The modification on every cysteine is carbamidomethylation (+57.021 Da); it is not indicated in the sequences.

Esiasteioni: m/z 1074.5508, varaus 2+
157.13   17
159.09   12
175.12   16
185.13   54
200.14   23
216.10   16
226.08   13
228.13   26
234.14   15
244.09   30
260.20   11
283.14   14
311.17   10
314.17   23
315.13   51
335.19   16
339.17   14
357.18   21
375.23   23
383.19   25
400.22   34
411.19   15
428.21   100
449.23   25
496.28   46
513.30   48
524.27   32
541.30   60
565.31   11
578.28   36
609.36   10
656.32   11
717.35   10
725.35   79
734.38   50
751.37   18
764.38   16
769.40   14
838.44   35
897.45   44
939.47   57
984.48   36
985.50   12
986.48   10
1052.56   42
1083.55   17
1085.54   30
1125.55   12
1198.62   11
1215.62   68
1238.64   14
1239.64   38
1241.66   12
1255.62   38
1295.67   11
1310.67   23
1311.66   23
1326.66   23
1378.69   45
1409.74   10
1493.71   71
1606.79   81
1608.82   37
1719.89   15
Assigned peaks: none made
Peptide: unassigned
Neutral mass: 2147.087 Da

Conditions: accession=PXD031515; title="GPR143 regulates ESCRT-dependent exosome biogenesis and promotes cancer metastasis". The origin of the sample is Homo sapiens. MS instrument: Q Exactive.